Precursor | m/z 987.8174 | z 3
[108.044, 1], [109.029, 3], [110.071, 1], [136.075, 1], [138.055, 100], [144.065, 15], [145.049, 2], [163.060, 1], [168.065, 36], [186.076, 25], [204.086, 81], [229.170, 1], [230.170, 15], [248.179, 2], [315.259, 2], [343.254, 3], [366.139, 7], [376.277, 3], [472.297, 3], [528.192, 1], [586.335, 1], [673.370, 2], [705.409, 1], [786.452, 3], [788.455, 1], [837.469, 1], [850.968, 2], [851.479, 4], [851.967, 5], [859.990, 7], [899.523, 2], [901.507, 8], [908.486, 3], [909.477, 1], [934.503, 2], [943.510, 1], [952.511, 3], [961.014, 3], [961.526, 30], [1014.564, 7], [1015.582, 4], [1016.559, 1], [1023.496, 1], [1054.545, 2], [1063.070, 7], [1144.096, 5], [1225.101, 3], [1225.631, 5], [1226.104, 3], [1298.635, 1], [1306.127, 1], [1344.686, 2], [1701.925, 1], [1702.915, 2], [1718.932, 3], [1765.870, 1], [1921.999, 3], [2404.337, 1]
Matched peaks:
  376.277 y(1) +K[TMT6plex]
  705.409 y(4) +SQN
  343.254 b(1) +[TMT6plex]-L
  472.297 b(2) +E
  586.335 b(3) +N
  673.370 b(4) +S
  786.452 b(5) +L
  1014.564 b(7) +LD
  315.259 a(1)
  138.055 oxonium HexNAc fragment
  144.065 oxonium HexNAc fragment
  168.065 oxonium HexNAc-2H2O
  186.076 oxonium HexNAc-H2O
  204.086 oxonium HexNAc
  366.139 oxonium HexHexNAc
  528.192 oxonium Hex2HexNAc
  859.990 Y0^2
  961.526 Y1^2
  1063.070 Y2^2
  1144.096 Y3^2
  230.170 intact tag
Proposed sequence: [TMT6plex]-LENSLLDSQNK[TMT6plex] with an N-glycan of about 1241 Da, composition not settled, taking the precursor as the M+1 isotope peak
Match confidence: probable
Measured neutral mass: 2960.430 Da

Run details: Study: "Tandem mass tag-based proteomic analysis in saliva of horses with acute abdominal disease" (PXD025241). Organism(s): Equus caballus. Recorded for this sample: material: saliva; mixed conditions: acute abdominal disease and healthy horses with pooled internal standard. Proteins were subjected to digestion with trypsin. Recorded on Q Exactive Plus.